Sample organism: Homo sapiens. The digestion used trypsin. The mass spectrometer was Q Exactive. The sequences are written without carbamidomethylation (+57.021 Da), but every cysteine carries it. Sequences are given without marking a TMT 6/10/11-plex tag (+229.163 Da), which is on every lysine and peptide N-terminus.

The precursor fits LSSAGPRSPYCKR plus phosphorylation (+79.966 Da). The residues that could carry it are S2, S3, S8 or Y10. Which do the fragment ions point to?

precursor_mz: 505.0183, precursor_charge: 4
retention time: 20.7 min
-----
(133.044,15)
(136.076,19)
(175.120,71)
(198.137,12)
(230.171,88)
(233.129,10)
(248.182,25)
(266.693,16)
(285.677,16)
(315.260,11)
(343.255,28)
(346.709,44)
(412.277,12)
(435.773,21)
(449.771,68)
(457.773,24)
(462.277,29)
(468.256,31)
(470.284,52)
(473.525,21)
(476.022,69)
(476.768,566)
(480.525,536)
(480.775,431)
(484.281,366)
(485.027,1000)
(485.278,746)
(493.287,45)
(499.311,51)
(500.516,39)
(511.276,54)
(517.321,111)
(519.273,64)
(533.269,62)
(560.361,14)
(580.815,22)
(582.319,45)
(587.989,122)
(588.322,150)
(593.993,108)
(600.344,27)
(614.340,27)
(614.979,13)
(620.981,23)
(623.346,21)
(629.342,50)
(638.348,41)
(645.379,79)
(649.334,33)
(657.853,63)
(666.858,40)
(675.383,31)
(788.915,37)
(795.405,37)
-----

S8 is the modified position, so the peptide reads LSSAGPRS[+79.9663]PYCKR. Checked against y5^2 at 476.768 and b8^2 at 533.269: S8 fits, no fit for Y10. Agreement with b7^2 at 449.771, b3 at 517.321 and b5 at 645.379 is found for S8 but not for S3. With the modification on S8 there is a fit to b7^2 at 449.771, b3 at 517.321 and b5 at 645.379; with it on S2 there is not.

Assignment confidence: firm
Peak identities: {"133.044": "imm. C(cam)", "136.076": "imm. Y", "175.120": "y1", "230.171": "whole tag", "266.693": "y2^2", "315.260": "a1", "343.255": "b1", "346.709": "y3^2", "412.277": "b2-H2O", "449.771": "b7^2", "468.256": "y5-NH3^2", "476.768": "y5^2", "480.525": "parent-H3PO4^4", "480.775": "parent-H3PO4^4 M+1", "484.281": "b8-H3PO4^2", "499.311": "b3-H2O", "500.516": "parent-H2O^4", "511.276": "y6-H3PO4^2", "517.321": "b3", "533.269": "b8^2", "614.340": "b10-H3PO4^2", "614.979": "b12^3", "645.379": "b5", "675.383": "y3-NH3", "788.915": "y12-H3PO4^2"}